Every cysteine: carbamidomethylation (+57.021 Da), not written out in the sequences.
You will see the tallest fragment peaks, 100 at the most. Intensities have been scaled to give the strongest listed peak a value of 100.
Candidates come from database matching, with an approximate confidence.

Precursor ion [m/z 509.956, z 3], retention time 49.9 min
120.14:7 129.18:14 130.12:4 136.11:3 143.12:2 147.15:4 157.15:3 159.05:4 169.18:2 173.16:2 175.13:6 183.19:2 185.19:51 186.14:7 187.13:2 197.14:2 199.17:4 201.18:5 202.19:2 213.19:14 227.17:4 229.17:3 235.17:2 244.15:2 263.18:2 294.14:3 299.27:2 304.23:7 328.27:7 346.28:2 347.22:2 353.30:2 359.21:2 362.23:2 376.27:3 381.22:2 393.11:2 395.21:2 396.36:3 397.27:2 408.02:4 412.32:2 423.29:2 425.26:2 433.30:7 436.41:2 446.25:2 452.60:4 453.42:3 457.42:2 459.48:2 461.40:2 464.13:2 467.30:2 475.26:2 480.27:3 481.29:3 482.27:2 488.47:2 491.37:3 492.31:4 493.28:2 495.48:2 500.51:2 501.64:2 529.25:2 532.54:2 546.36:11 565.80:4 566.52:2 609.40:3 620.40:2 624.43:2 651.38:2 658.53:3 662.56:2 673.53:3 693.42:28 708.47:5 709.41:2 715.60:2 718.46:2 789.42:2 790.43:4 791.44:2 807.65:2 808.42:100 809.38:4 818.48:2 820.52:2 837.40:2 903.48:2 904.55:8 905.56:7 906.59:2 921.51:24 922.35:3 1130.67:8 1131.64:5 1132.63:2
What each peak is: y1 147.15, y2 294.14, y3 480.27, y5 708.47, y7 904.55, y9 1130.67, y9++ 565.80, y11++ 658.53, b2 213.19, b6 624.43, y1-H2O 129.18, a2 185.19, a7 693.42, F immonium 120.14, W immonium 159.05, y5 isotope 709.41, y9 isotope 1131.64
Proposed sequence: VIGKPEPVVEWFK
Est. probability: 0.99
Also possible: none in contention
Cleavages seen: 7 of 12; Source protein: non-specific serine/threonine protein kinase (A0A913YCT5); Taxon: Exaiptasia diaphana; Measured neutral mass: 1526.846 Da; Stretches of unproven order: V1-I2, G3-K4, P5-E6, P7-V8, V9-E10

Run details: Source organism: Exaiptasia diaphana. Experimental condition: material: host tissue fraction (symbionts removed). enzyme=trypsin. Instrument and fragmentation method: Orbitrap Fusion Lumos, HCD. Fragments were measured at unit resolution, so match them within 0.5 m/z.